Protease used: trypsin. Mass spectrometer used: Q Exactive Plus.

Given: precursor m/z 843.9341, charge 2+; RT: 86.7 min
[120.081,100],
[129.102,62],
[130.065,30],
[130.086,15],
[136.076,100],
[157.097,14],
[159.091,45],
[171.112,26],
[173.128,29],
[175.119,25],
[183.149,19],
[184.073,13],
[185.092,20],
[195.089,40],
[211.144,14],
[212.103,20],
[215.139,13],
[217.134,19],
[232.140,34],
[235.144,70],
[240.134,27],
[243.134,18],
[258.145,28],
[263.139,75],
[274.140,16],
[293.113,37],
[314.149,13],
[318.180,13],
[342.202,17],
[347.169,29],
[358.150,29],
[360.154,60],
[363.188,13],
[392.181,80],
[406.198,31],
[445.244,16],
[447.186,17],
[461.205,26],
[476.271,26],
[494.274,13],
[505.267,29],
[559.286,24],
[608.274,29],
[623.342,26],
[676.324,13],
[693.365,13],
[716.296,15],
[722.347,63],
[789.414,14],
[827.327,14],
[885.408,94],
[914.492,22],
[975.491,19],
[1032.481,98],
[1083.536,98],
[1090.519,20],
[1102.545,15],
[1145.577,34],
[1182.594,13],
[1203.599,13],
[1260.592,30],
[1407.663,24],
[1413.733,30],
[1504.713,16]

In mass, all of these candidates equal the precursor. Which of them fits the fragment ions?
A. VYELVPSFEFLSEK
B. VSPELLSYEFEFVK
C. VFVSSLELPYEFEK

VYELVPSFEFLSEK, choice A.

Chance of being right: 0.99
Ions assigned: y3 (363.188); y4 (476.271); y5 (623.342); y9 (1083.536); y10 (1182.594); b2 (263.139); b3 (392.181); b4 (505.267); y1-H2O (129.102); y1-NH3 (130.086); y2-H2O (258.145); a2 (235.144); int. ELV (342.202); int. YEL (406.198); int. PSFE (461.205); int. PSFEF (608.274); F immonium (120.081); Y immonium (136.076)